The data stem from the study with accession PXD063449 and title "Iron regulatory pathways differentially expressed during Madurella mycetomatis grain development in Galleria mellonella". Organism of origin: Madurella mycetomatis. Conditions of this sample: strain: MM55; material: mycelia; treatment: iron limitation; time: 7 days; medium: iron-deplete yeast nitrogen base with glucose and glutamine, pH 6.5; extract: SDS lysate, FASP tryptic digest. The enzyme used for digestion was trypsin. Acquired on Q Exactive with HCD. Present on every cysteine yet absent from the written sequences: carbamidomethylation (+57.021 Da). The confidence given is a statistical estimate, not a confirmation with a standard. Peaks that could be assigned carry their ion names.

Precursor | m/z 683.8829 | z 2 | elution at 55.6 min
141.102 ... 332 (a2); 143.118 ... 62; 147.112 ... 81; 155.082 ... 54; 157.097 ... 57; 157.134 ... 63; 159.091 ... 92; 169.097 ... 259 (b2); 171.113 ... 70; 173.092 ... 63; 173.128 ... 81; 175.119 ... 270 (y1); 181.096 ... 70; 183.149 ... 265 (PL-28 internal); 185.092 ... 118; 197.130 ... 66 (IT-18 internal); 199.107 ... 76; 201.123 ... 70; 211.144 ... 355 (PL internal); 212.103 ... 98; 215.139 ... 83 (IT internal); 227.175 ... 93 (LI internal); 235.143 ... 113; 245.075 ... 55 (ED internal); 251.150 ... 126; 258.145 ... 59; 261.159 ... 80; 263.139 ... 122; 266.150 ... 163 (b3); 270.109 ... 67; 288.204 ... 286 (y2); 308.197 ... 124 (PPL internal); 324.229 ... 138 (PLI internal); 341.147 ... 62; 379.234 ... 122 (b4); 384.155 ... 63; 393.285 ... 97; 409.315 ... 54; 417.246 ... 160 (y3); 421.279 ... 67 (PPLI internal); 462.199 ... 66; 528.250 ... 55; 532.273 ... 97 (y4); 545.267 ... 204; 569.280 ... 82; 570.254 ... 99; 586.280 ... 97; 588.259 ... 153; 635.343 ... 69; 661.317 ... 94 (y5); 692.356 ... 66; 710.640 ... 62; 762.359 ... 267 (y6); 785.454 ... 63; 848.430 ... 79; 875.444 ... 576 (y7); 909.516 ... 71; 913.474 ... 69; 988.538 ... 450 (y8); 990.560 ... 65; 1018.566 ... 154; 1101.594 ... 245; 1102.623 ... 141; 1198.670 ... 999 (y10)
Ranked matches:
#1 APPLIITEDELR (secure)
Mods: none
Molecular formula: C61H103N15O20
Calculated monoisotopic mass: 1365.7504 Da
Matched intensity: 59%
Protein: Ornithine aminotransferase (MMYC01_204308, A0A175W6C1)
Measured neutral mass: 1365.751 Da
Cleavage: one end was not made by the enzyme
Residues whose order the peaks leave open: A1-P2